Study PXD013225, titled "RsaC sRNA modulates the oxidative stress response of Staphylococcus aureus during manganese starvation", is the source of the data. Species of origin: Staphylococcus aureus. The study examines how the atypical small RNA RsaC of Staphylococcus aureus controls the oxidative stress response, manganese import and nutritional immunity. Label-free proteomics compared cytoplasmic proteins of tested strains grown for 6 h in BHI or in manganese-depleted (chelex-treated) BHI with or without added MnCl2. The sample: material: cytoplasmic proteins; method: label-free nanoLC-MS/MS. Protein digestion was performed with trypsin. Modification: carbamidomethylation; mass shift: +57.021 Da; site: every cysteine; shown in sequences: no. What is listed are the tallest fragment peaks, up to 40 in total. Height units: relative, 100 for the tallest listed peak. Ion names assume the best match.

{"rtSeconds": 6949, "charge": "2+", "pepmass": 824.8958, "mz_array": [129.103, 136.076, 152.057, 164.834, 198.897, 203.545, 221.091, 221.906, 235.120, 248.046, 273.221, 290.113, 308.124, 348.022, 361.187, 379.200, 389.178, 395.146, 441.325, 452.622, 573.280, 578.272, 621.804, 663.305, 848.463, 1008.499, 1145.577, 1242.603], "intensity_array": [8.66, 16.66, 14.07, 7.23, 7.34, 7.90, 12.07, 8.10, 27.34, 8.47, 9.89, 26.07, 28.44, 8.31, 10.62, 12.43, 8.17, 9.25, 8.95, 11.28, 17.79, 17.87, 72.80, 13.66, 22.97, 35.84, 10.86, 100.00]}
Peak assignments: 848.463: y8 | 1008.499: y9 +C | 573.280: y10 2+ +H | 1242.603: y11 +P | 621.804: y11 2+ | 221.091: b2 +YG | 308.124: b3 +S | 290.113: b3-H2O | 389.178: b4-H2O | 235.120: int PH | 395.146: int PHC | 136.076: imm(Y)
Call: YGSVPHCGFGLGLER - strong, 90%
Mods: only the fixed ones
Chemical formula: C73H109N21O21S
Calculated monoisotopic mass: 1647.7828 Da
Precursor mass error: -3.5 ppm
Explained intensity: 69%
Backbone bonds with an ion: 6 of 14
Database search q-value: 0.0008
Protein: Asparagine--tRNA ligase (asnS, P67571)
Location: 390-404
Protein's organism: Staphylococcus aureus
Measured neutral mass: 1647.777 Da